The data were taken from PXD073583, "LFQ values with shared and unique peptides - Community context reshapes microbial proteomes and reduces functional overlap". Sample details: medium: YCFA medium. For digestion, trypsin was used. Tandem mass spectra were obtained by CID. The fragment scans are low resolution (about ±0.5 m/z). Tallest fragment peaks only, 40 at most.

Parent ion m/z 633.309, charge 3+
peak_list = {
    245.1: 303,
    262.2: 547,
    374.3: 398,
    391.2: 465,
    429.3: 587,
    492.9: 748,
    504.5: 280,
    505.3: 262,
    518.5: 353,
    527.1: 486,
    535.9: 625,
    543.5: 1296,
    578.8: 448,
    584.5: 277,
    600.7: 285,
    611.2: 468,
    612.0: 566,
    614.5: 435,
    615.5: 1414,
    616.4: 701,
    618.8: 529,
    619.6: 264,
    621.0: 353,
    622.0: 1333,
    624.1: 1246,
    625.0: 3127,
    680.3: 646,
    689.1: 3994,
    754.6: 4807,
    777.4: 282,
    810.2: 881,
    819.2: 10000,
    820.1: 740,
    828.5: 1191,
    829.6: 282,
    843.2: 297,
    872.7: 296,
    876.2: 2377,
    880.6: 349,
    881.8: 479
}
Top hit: FNEMQYTRPDIEQVK (99%)
Molecular formula: C83H128N22O27S
Monoisotopic mass: 1896.9040 Da
Stretches of unproven order: P9-E12, Q13-K15
Assigned peaks: 245.1 b2-NH3, 262.2 b2, 374.3 y3, 391.2 b3, 492.9 y8^2, 535.9 b8^2, 543.5 y9^2, 625.0 y10^2, 689.1 y11^2, 754.6 y12^2, 810.2 y13-H2O^2, 819.2 y13^2, 828.5 y7, 829.6 y7 isotope, 876.2 y14^2